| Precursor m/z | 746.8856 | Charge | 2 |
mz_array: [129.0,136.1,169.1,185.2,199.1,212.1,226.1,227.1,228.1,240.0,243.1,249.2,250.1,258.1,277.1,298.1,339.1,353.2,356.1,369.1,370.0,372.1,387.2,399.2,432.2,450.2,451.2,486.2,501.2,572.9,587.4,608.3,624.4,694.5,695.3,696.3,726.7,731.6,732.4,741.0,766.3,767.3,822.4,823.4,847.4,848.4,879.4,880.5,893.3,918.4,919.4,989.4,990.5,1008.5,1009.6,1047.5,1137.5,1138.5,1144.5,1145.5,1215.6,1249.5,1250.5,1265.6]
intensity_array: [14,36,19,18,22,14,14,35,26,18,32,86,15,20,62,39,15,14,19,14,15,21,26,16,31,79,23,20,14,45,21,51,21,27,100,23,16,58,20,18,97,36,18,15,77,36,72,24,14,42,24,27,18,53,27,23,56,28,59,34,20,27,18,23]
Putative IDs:
1) INQEELASGTPPAR(+10) [confident, 99%]
Modifications: a heavy SILAC label on R14
Formula: C56[13C]6H103N15[15N]4O23
Monoisotopic mass: 1491.7557 Da
Error: +0.6 ppm
Share of listed intensity explained: 41%
From protein: FYN-binding protein 1 (FYB1, O15117)
Protein positions: 299-312
Order not fixed by the main ion series: I1-N2, G9-T10, P12-A13
Marked peaks:
- 185.2: y1
- 228.1: b2
- 339.1: b3-NH3
- 353.2: y3
- 356.1: b3
- 432.2: y4-H2O
- 450.2: y4
- 451.2: y4 M+1
- 608.3: y6
- 624.4: y12-H2O 2+
- 695.3: y7
- 696.3: y7 M+1
- 766.3: y8
- 767.3: y8 M+1
- 879.4: y9
- 880.5: y9 M+1
- 1008.5: y10
- 1009.6: y10 M+1
- 1137.5: y11
- 1138.5: y11 M+1
- 1265.6: y12

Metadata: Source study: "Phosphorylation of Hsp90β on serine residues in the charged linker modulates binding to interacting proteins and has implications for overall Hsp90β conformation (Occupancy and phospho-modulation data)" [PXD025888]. Sample origin: Homo sapiens. Recorded on Orbitrap Fusion. Fragment masses are of low resolution, good to about 0.5 m/z.